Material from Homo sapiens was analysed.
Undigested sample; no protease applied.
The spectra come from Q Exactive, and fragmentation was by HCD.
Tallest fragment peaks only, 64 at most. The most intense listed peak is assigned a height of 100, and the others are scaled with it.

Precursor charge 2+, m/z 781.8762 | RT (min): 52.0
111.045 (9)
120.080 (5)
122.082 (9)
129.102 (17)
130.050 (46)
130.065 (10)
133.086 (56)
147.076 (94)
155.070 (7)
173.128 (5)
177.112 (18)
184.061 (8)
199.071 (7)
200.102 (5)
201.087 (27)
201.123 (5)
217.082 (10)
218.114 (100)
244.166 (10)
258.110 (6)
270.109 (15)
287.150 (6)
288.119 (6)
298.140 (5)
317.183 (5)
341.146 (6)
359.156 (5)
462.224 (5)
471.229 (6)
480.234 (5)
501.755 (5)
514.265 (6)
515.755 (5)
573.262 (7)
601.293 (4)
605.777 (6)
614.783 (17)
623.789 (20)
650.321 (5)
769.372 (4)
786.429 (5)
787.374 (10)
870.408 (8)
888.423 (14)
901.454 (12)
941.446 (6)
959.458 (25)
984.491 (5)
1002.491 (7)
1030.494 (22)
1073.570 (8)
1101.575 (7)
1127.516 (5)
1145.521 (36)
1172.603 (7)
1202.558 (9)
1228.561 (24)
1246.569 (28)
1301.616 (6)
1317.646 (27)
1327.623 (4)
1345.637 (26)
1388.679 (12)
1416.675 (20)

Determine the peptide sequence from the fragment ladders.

The precursor, m/z 781.8762 with charge state 2+, has neutral mass 1561.738 Da.

y series, C-terminal end first, starting from the mass of water plus a proton (19.018):
y1 147.076: +128.058 = Q
y2 218.114: +71.038 = A
y3 317.183: +99.069 = V
From the last y ion up to MH+: 1245.56 = a gap, left open

Start at 1.007 (a proton) and follow the b series from the N-terminus:
b 514.265: +513.258 = a gap, left open
b 601.293: +87.028 = S
b 787.374: +186.081 = W
b 888.423: +101.049 = T
b 959.458: +71.035 = A
b 1030.494: +71.036 = A
b 1145.521: +115.027 = D
b 1246.569: +101.048 = T
b 1345.637: +99.068 = V
b 1416.675: +71.038 = A
From: last b ion; to: whole peptide (MH+ - H2O); difference: 128.06 = Q

Combined: [gap 513.258]SWTAADTVAQ. These steps give only the mass of each gap.

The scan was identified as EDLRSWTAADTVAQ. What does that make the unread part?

Gap 513.258 -> EDLR (513.255)
Whole peptide: calculated 1561.737 Da, measured 1561.738.

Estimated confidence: 0.99
What each peak is:
147.076  y1
218.114  y2
317.183  y3
514.265  b4
601.293  b5
787.374  b6
888.423  b7
959.458  b8
480.234  b8 2+
1030.494  b9
515.755  b9 2+
1145.521  b10
573.262  b10 2+
1246.569  b11
623.789  b11 2+
1345.637  b12
1416.675  b13
130.050  y1-NH3
200.102  y2-H2O
201.087  y2-NH3
870.408  b7-H2O
941.446  b8-H2O
471.229  b8-H2O 2+
1127.516  b10-H2O
1228.561  b11-H2O
614.783  b11-H2O 2+
1327.623  b12-H2O
217.082  a2
1317.646  a12
1388.679  a13
173.128  internal TV-CO
201.123  internal TV
258.110  internal AAD
270.109  internal ADT-H2O
288.119  internal ADT
359.156  internal TAAD